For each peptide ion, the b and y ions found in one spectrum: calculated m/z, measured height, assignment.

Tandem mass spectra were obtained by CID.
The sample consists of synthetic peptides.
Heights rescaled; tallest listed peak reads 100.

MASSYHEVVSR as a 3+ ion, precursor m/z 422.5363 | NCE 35
175.119 = 9 [y1] | 181.113 = 1 [y3++] | 203.085 = 10 [b2] | 262.151 = 1 [y2] | 290.117 = 1 [b3] | 295.169 = 1 [y5++] | 339.139 = 1 [b6++] | 361.219 = 2 [y3] |
363.698 = 1 [y6++] | 377.149 = 1 [b4] | 403.661 = 2 [b7++] | 445.230 = 3 [y7++] | 453.195 = 1 [b8++] | 460.288 = 2 [y4] | 488.746 = 6 [y8++] | 502.729 = 1 [b9++] |
532.262 = 100 [y9++] | 546.245 = 1 [b10++] | 567.781 = 77 [y10++] | 589.330 = 2 [y5] | 677.271 = 1 [b6] | 726.389 = 1 [y6] | 806.314 = 1 [b7] | 889.453 = 1 [y7] |
905.382 = 1 [b8] | 976.485 = 1 [y8] | 1063.517 = 1 [y9]

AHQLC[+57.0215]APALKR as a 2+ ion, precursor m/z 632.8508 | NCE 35
209.103 = 57 [b2] | 292.698 = 1 [y5++] | 303.214 = 7 [y2] | 305.642 = 1 [b5++] | 328.216 = 1 [y6++] | 337.162 = 60 [b3] | 341.160 = 2 [b6++] | 408.231 = 3 [y7++] |
416.298 = 6 [y3] | 425.205 = 1 [b8++] | 450.246 = 29 [b4] | 464.773 = 2 [y8++] | 481.747 = 1 [b9++] | 487.335 = 6 [y4] | 528.803 = 55 [y9++] | 545.795 = 4 [b10++] |
584.388 = 54 [y5] | 597.332 = 43 [y10++] | 610.277 = 42 [b5] | 655.425 = 39 [y6] | 681.314 = 27 [b6] | 778.366 = 1 [b7] | 815.456 = 97 [y7] | 849.404 = 4 [b8] |
928.540 = 92 [y8] | 962.488 = 10 [b9] | 1056.598 = 100 [y9] | 1090.583 = 20 [b10]

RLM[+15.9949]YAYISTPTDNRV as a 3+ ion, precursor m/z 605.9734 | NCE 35
209.118 = 1 [b3++] | 252.132 = 1 [y4++] | 270.192 = 1 [b2] | 274.187 = 1 [y2] | 326.168 = 1 [b5++] | 351.182 = 31 [y6++] | 388.230 = 7 [y3] | 401.706 = 10 [y7++] |
407.699 = 5 [b6++] | 417.228 = 1 [b3] | 445.222 = 7 [y8++] | 464.241 = 19 [b7++] | 501.764 = 4 [y9++] | 503.257 = 5 [y4] | 507.758 = 11 [b8++] | 558.281 = 15 [b9++] |
580.291 = 1 [b4] | 583.296 = 4 [y10++] | 606.808 = 1 [b10++] | 651.328 = 4 [b5] | 657.332 = 2 [b11++] | 701.358 = 100 [y6] | 714.845 = 1 [b12++] | 771.867 = 1 [b13++] |
773.864 = 1 [y13++] | 802.405 = 9 [y7] | 814.392 = 19 [b6] | 830.406 = 1 [y14++] | 849.917 = 7 [b14++] | 889.437 = 12 [y8] | 927.476 = 11 [b7] | 1002.521 = 1 [y9] |
1014.508 = 5 [b8] | 1115.555 = 12 [b9] | 1165.585 = 1 [y10]

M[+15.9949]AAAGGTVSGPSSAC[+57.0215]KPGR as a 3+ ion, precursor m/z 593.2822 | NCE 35
175.119 = 1 [y1] | 219.080 = 13 [b2] | 229.148 = 1 [y4++] | 232.140 = 1 [y2] | 290.117 = 13 [b3] | 309.163 = 1 [y5++] | 329.193 = 2 [y3] | 344.682 = 1 [y6++] |
361.154 = 7 [b4] | 388.198 = 1 [y7++] | 418.175 = 2 [b5] | 431.714 = 1 [y8++] | 457.288 = 1 [y4] | 475.197 = 1 [b6] | 480.240 = 1 [y9++] | 508.751 = 8 [y10++] |
552.267 = 10 [y11++] | 576.245 = 1 [b7] | 601.801 = 4 [y12++] | 617.319 = 1 [y5] | 652.325 = 5 [y13++] | 675.313 = 1 [b8] | 680.836 = 16 [y14++] | 688.356 = 1 [y6] |
709.346 = 82 [y15++] | 725.327 = 1 [b16++] | 744.865 = 100 [y16++] | 762.345 = 1 [b9] | 773.853 = 1 [b17++] | 775.388 = 1 [y7] | 780.383 = 72 [y17++] | 815.902 = 8 [y18++] |
819.367 = 1 [b10] | 862.420 = 1 [y8] | 959.473 = 1 [y9] | 1016.494 = 1 [y10] | 1090.483 = 1 [b13] | 1103.526 = 1 [y11] | 1161.521 = 1 [b14] | 1321.551 = 1 [b15]

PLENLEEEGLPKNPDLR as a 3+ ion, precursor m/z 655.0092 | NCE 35
202.119 = 1 [y3++] | 211.144 = 5 [b2] | 288.203 = 69 [y2] | 340.187 = 7 [b3] | 371.714 = 1 [y6++] | 403.230 = 1 [y3] | 420.240 = 12 [y7++] | 454.230 = 3 [b4] |
476.782 = 1 [y8++] | 500.283 = 6 [y4] | 505.293 = 11 [y9++] | 567.314 = 6 [b5] | 569.814 = 7 [y10++] | 614.326 = 8 [y5] | 634.336 = 9 [y11++] | 675.351 = 1 [b12++] |
696.356 = 4 [b6] | 698.857 = 21 [y12++] | 732.372 = 9 [b13++] | 742.421 = 2 [y6] | 755.399 = 12 [y13++] | 812.420 = 31 [y14++] | 825.399 = 4 [b7] | 838.412 = 100 [b15++] |
839.473 = 63 [y7] | 876.942 = 100 [y15++] | 894.954 = 1 [b16++] | 933.484 = 29 [y16++] | 952.557 = 1 [y8] | 954.441 = 4 [b8] | 1009.579 = 2 [y9] | 1011.463 = 6 [b9] |
1124.547 = 15 [b10] | 1138.621 = 1 [y10] | 1221.600 = 1 [b11] | 1267.664 = 1 [y11] | 1349.695 = 1 [b12] | 1396.707 = 1 [y12] | 1463.738 = 1 [b13] | 1509.791 = 1 [y13] |
1560.790 = 1 [b14]

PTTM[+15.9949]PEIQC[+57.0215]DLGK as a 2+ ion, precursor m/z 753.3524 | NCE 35
300.155 = 2 [b3] | 317.218 = 6 [y3] | 360.671 = 1 [y6++] | 417.213 = 1 [y7++] | 432.245 = 2 [y4] | 447.191 = 13 [b4] | 530.261 = 9 [y9++] | 544.244 = 1 [b5] |
592.276 = 7 [y5] | 603.778 = 3 [y10++] | 654.302 = 9 [y11++] | 673.286 = 4 [b6] | 704.826 = 3 [y12++] | 720.334 = 16 [y6] | 786.370 = 6 [b7] | 833.419 = 8 [y7] |
914.429 = 3 [b8] | 962.461 = 3 [y8] | 1059.514 = 100 [y9] | 1074.459 = 1 [b9] | 1189.486 = 9 [b10] | 1206.549 = 7 [y10] | 1302.570 = 2 [b11] | 1307.597 = 6 [y11] |
1359.592 = 1 [b12] | 1408.645 = 1 [y12]

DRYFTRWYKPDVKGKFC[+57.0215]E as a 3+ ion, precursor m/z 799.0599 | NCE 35
272.135 = 2 [b2] | 292.131 = 1 [y4++] | 308.091 = 12 [y2] | 320.642 = 1 [y5++] | 342.161 = 1 [b5++] | 420.212 = 4 [b6++] | 434.223 = 1 [y7++] | 435.199 = 1 [b3] |
455.159 = 7 [y3] | 491.737 = 1 [y8++] | 513.251 = 1 [b7++] | 540.263 = 2 [y9++] | 582.267 = 2 [b4] | 583.254 = 9 [y4] | 594.783 = 2 [b8++] | 604.311 = 2 [y10++] |
640.276 = 18 [y5] | 658.830 = 21 [b9++] | 683.315 = 6 [b5] | 707.357 = 22 [b10++] | 764.870 = 100 [b11++] | 768.371 = 18 [y6] | 778.882 = 6 [y12++] | 814.404 = 7 [b12++] |
839.416 = 3 [b6] | 856.932 = 1 [y13++] | 867.439 = 33 [y7] | 878.452 = 29 [b13++] | 906.963 = 7 [b14++] | 907.456 = 7 [y14++] | 971.010 = 39 [b15++] | 980.991 = 5 [y15++] |
982.466 = 3 [y8] | 1025.495 = 2 [b7] | 1044.544 = 15 [b16++] | 1062.522 = 10 [y16++] | 1079.519 = 10 [y9] | 1124.560 = 1 [b17++] | 1140.573 = 1 [y17++] | 1188.558 = 1 [b8] |
1207.614 = 1 [y10] | 1316.653 = 1 [b9] | 1370.677 = 1 [y11] | 1528.733 = 1 [b11] | 1556.757 = 2 [y12]

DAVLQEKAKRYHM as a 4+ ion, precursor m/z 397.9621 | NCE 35
144.062 = 1 [y2++] | 150.058 = 1 [y1] | 187.071 = 17 [b2] | 202.765 = 1 [y4+++] | 269.143 = 1 [y6+++] | 286.140 = 5 [b3] | 287.117 = 1 [y2] | 303.644 = 1 [y4++] |
328.522 = 1 [b9+++] | 354.855 = 1 [y8+++] | 367.692 = 1 [y5++] | 380.556 = 1 [b10+++] | 392.714 = 1 [b7++] | 397.541 = 1 [y9+++] | 399.224 = 1 [b4] | 403.211 = 1 [y6++] |
434.910 = 1 [b11+++] | 450.181 = 1 [y3] | 467.258 = 2 [y7++] | 468.259 = 100 [y11+++] | 491.938 = 12 [y12+++] | 492.280 = 12 [b9++] | 527.282 = 1 [b5] | 531.779 = 3 [y8++] |
570.330 = 1 [b10++] | 595.809 = 5 [y9++] | 606.282 = 1 [y4] | 651.862 = 1 [b11++] | 652.351 = 2 [y10++] | 656.325 = 1 [b6] | 720.391 = 1 [b12++] | 734.377 = 1 [y5] |
737.403 = 1 [y12++] | 784.420 = 1 [b7] | 805.414 = 1 [y6] | 933.509 = 1 [y7]

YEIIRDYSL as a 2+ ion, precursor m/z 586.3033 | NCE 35
219.134 = 21 [y2] | 293.113 = 72 [b2] | 327.166 = 19 [y5++] | 338.195 = 2 [b5++] | 382.197 = 5 [y3] | 406.197 = 34 [b3] | 440.250 = 6 [y7++] | 477.240 = 6 [b7++] |
519.281 = 14 [b4] | 520.756 = 59 [b8++] | 653.325 = 51 [y5] | 675.382 = 10 [b5] | 766.409 = 55 [y6] | 790.409 = 8 [b6] | 879.493 = 100 [y7] | 953.473 = 48 [b7] |
1008.536 = 4 [y8] | 1040.505 = 29 [b8]

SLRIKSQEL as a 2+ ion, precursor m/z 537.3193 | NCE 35
201.123 = 6 [b2] | 261.145 = 8 [y2] | 299.705 = 2 [b5++] | 343.221 = 4 [b6++] | 357.224 = 37 [b3] | 359.211 = 1 [y6++] | 407.251 = 19 [b7++] | 437.261 = 10 [y7++] |
470.309 = 27 [b4] | 471.772 = 68 [b8++] | 476.235 = 13 [y4] | 493.803 = 5 [y8++] | 598.404 = 100 [b5] | 604.330 = 13 [y5] | 685.436 = 12 [b6] | 717.414 = 15 [y6] |
813.494 = 37 [b7] | 873.515 = 8 [y7] | 942.537 = 3 [b8] | 986.599 = 1 [y8]

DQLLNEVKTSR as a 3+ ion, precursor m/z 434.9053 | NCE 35
175.119 = 1 [y1] | 182.103 = 1 [y3++] | 244.093 = 15 [b2] | 246.150 = 1 [y4++] | 262.151 = 1 [y2] | 295.685 = 3 [y5++] | 357.177 = 5 [b3] | 360.206 = 1 [y6++] |
363.199 = 1 [y3] | 417.227 = 15 [y7++] | 470.261 = 1 [b4] | 473.769 = 40 [y8++] | 491.294 = 1 [y4] | 521.282 = 1 [b9++] | 530.311 = 100 [y9++] | 584.304 = 1 [b5] |
590.362 = 1 [y5] | 594.341 = 1 [y10++] | 713.346 = 1 [b6] | 719.405 = 1 [y6] | 812.415 = 1 [b7] | 833.448 = 1 [y7]

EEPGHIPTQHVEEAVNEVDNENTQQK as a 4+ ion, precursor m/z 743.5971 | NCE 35
259.092 = 1 [b2] | 275.171 = 4 [y2] | 309.664 = 1 [y5++] | 332.158 = 1 [b6++] | 356.145 = 1 [b3] | 374.185 = 1 [y6++] | 376.181 = 1 [b10+++] | 403.230 = 4 [y3] |
409.204 = 1 [b11+++] | 413.167 = 1 [b4] | 431.207 = 4 [y7++] | 431.209 = 4 [b8++] | 452.218 = 1 [b12+++] | 488.720 = 4 [y8++] | 495.232 = 1 [b13+++] | 495.238 = 1 [b9++] |
504.278 = 9 [y4] | 538.254 = 6 [y9++] | 550.226 = 1 [b5] | 563.767 = 1 [b10++] | 589.948 = 6 [b16+++] | 602.776 = 1 [y10++] | 613.302 = 5 [b11++] | 618.321 = 25 [y5] |
663.310 = 3 [b6] | 677.823 = 1 [b12++] | 704.326 = 13 [y18+++] | 704.327 = 13 [b19+++] | 709.331 = 2 [y12++] | 747.363 = 1 [y6] | 770.359 = 3 [y20+++] | 777.863 = 12 [b14++] |
785.356 = 34 [b21+++] | 808.054 = 1 [y21+++] | 809.371 = 3 [y14++] | 827.397 = 48 [b15++] | 853.741 = 1 [y22+++] | 861.406 = 12 [y7] | 861.410 = 12 [b8] | 872.748 = 1 [y23+++] |
873.892 = 1 [y15++] | 884.418 = 20 [b16++] | 899.739 = 9 [b24+++] | 923.427 = 1 [y16++] | 948.113 = 1 [y25+++] | 948.940 = 100 [b17++] | 976.433 = 34 [y8] | 989.469 = 9 [b9] |
998.474 = 28 [b18++] | 1055.985 = 14 [y18++] | 1055.987 = 14 [b19++] | 1075.501 = 5 [y9] | 1106.509 = 1 [y19++] | 1126.528 = 1 [b10] | 1155.036 = 1 [y20++] | 1177.530 = 2 [b21++] |
1204.544 = 1 [y10] | 1211.578 = 1 [y21++] | 1225.596 = 1 [b11] | 1234.552 = 1 [b22++] | 1280.107 = 1 [y22++] | 1318.587 = 1 [y11] | 1357.144 = 1 [y24++] | 1483.681 = 1 [b13] |
1653.787 = 1 [b15]

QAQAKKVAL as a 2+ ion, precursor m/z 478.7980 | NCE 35
200.103 = 38 [b2] | 203.139 = 73 [y2] | 264.150 = 1 [b5++] | 279.702 = 1 [y5++] | 302.207 = 22 [y3] | 315.221 = 2 [y6++] | 328.162 = 35 [b3] | 328.198 = 35 [b6++] |
377.732 = 28 [b7++] | 379.250 = 86 [y7++] | 399.199 = 23 [b4] | 413.251 = 100 [b8++] | 414.769 = 59 [y8++] | 430.302 = 81 [y4] | 527.294 = 7 [b5] | 558.397 = 57 [y5] |
629.434 = 87 [y6] | 655.389 = 24 [b6] | 754.457 = 43 [b7] | 757.493 = 72 [y7] | 825.494 = 10 [b8] | 828.530 = 23 [y8]